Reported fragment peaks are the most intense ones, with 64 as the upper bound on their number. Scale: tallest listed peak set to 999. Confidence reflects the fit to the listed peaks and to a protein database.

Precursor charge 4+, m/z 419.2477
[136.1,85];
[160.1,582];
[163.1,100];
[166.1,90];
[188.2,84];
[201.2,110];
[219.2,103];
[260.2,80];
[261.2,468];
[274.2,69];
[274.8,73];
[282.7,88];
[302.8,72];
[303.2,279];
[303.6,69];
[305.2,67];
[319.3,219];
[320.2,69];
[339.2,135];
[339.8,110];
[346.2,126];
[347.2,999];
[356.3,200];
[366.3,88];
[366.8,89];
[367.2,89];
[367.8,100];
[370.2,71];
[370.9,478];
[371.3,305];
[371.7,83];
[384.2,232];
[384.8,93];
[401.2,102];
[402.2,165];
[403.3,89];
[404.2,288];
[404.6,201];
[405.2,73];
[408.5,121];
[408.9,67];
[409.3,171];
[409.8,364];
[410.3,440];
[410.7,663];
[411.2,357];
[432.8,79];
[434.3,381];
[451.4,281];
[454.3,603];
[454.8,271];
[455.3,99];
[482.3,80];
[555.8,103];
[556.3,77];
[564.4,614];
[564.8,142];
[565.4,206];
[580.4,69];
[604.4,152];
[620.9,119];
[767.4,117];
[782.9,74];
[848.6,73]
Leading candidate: (itraq8)-EIGYPVM(ox)IK(itraq8)
Reliability: very high
Calculated monoisotopic mass: 1672.9683 Da; Precursor mass error: -4.0 ppm; Cleavages seen: 7 of 8; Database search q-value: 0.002; Protein: Propionyl-CoA carboxylase alpha chain, mitochondrial (PCCA, P05165); Position in protein: 211-219; Organism: Homo sapiens; Order not fixed by the main ion series: I2-G3
Peak labels: y1 +K(itraq8) (451.4), y2²⁺ +I (282.7), y3²⁺ +M(ox) (356.3), y5²⁺ +PV (454.3), y8²⁺ +IGY (620.9), b1 +(itraq8)-E (434.3), b3 +IG (604.4), b3²⁺ (302.8), b4 +Y (767.4), b4²⁺ (384.2), b5²⁺ +P (432.8), b6²⁺ +V (482.3), y2 or y7²⁺ (564.4), Imm-Y (136.1)

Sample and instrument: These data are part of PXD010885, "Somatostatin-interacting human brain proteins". The biological material was derived from Homo sapiens. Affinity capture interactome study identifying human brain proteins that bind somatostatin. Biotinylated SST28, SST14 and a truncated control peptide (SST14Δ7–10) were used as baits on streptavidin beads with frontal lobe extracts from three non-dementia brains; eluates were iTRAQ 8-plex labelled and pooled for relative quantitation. Conditions of this sample: material: brain frontal lobe extract; clinical group: non-dementia postmortem; extract: streptavidin affinity capture eluate with biotinylated somatostatin peptide baits; mixed baits: SST28, SST14, SST14Δ7–10 control. For digestion, trypsin was used. Fragmentation by CID; spectra measured on Orbitrap Fusion ETD. Fragment masses are of low resolution, good to about 0.5 m/z.